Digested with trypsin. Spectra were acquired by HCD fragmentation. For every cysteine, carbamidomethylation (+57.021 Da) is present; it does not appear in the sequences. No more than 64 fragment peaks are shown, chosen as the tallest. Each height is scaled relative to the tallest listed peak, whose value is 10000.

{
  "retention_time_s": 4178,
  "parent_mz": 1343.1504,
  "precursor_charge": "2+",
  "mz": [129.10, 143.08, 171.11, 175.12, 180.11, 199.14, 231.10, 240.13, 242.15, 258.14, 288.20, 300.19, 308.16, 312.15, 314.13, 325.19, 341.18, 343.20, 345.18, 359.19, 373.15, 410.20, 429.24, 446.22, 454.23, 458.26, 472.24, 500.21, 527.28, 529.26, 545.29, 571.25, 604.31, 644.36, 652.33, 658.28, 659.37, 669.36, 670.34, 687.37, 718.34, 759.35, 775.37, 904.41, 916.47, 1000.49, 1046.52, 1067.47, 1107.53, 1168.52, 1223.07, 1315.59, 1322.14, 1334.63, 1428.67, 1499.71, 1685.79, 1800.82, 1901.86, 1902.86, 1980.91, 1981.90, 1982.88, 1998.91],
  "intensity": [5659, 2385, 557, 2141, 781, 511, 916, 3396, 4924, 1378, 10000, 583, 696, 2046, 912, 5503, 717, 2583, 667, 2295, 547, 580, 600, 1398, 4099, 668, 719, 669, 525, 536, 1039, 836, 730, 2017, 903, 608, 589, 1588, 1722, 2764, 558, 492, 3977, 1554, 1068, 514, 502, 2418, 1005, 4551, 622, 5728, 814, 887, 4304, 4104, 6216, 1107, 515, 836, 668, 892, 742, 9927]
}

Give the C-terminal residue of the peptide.
Arginine, written R.

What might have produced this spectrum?
(carb)-VVTEKSPTDWALFTYEGNSNDIR
Certainty: confident, 99%
Alternatives: none found

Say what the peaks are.
| m/z | ion |
|---|---|
| 143.08 | b1+ |
| 175.12 | y1+ |
| 231.10 | int(TE) |
| 240.13 | int(EK-H2O) |
| 242.15 | b2+ |
| 258.14 | int(EK) |
| 288.20 | y2+ |
| 314.13 | int(PTD) |
| 325.19 | b3-H2O+ |
| 341.18 | int(TEK-H2O) |
| 343.20 | b3+ |
| 345.18 | int(EKS) |
| 359.19 | int(TEK) |
| 373.15 | int(DWA) |
| 446.22 | int(TEKS) |
| 454.23 | b4-H2O+ |
| 458.26 | int(VTEK) |
| 472.24 | b4+ |
| 500.21 | int(PTDW) |
| 571.25 | int(PTDWA) |
| 604.31 | y5+ |
| 659.37 | a6+ |
| 669.36 | b6-H2O+ |
| 670.34 | b6-NH3+ |
| 687.37 | b6+ |
| 718.34 | y6+ |
| 775.37 | y7+ |
| 904.41 | y8+ |
| 1000.49 | b9+ |
| 1067.47 | y9+ |
| 1107.53 | y19++ |
| 1168.52 | y10+ |
| 1315.59 | y11+ |
| 1334.63 | parent-NH3++ |
| 1428.67 | y12+ |
| 1499.71 | y13+ |
| 1685.79 | y14+ |
| 1800.82 | y15+ |
| 1901.86 | y16+ |
| 1902.86 | y16+ M+1 |
| 1980.91 | y17-H2O+ |
| 1981.90 | y17-NH3+ |
| 1998.91 | y17+ |

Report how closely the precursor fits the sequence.
Calculation gives m/z 1343.1432, hence an error of +5.4 ppm.

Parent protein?
Drebrin-like protein (DBNL, Q9UJU6), residues 19 to 41.

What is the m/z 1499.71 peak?
The signal at m/z 1499.71 corresponds to y13+, namely the last 13 residues (ALFTYEGNSNDIR), charge 1+.

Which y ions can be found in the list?
y1, y2, y5, y6, y7, y8, y9, y10, y11, y12, y13, y14, y15, y16, y17 and y19.